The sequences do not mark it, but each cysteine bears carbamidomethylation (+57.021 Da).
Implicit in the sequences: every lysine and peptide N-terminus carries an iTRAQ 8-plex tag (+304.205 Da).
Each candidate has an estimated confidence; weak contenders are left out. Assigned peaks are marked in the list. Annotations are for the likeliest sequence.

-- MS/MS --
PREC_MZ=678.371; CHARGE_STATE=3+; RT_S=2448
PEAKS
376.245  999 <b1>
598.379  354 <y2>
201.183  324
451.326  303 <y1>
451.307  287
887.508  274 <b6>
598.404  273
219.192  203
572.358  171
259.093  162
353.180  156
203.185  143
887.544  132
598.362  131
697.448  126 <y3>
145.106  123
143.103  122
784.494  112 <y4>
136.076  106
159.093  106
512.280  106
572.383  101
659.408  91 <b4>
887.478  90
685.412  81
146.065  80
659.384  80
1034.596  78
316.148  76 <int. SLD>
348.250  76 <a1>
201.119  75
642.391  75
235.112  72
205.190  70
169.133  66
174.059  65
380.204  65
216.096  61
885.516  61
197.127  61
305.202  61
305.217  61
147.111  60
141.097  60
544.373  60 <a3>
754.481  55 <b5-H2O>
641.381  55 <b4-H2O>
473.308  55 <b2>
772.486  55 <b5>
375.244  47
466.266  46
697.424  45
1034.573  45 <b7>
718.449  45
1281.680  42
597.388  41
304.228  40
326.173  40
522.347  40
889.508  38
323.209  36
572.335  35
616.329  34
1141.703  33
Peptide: APVSLDFNTSVFK - very strong, 99%
Modified residues: only the fixed ones
Molecular formula: C80[13C]14H149N21[15N]2O26
Theoretical neutral mass: 2032.1455 Da
Intensity explained: 38%
Bond coverage: 10 of 12
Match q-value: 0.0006
From protein: Ketol-acid reductoisomerase, chloroplastic (Ahy_A08g039902, A0A445BXM8)
Residues: 79-91
Organism: Arachis hypogaea
Precursor neutral mass: 2032.091 Da

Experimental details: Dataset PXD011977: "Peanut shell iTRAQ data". Sample species: Arachis hypogaea. Experimental condition: run type: fraction series; material: shell; extract: high-pH reversed-phase peptide fraction; itraq channels: mixed treatment conditions. The sample was digested using trypsin. Measurements were performed with TripleTOF 5600 as the instrument.